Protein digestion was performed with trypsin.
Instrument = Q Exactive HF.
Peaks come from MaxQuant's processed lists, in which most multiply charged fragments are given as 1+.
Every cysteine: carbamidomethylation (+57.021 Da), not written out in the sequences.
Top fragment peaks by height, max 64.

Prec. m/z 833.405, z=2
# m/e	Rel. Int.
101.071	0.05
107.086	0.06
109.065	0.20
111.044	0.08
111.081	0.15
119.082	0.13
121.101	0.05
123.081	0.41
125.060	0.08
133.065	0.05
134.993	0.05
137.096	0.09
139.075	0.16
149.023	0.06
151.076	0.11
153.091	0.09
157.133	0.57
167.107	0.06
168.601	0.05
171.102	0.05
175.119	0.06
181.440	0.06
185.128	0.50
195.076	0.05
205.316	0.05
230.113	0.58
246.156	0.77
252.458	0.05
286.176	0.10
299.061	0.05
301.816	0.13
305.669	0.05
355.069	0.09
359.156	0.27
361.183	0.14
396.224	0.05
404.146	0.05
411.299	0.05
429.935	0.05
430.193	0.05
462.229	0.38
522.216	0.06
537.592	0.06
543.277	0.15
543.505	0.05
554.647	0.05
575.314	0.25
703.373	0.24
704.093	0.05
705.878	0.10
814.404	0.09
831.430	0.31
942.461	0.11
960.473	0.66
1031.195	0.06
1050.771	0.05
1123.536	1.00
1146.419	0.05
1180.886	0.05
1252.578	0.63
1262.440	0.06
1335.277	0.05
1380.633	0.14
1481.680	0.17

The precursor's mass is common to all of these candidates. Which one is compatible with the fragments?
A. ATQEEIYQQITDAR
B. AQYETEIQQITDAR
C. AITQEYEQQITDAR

Choice C (AITQEYEQQITDAR).

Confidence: 99%
What each peak is: 101.071 imm. Q | 157.133 a2 | 175.119 y1 | 185.128 b2 | 230.113 int. TQ | 246.156 y2 | 286.176 b3 | 359.156 int. TQE | 361.183 y3 | 396.224 b4-18 | 462.229 y4 | 522.216 int. TQEY | 543.277 b5 | 575.314 y5 | 703.373 y6 | 814.404 y7-17 | 831.430 y7 | 942.461 y8-18 | 960.473 y8 | 1123.536 y9 | 1252.578 y10 | 1380.633 y11 | 1481.680 y12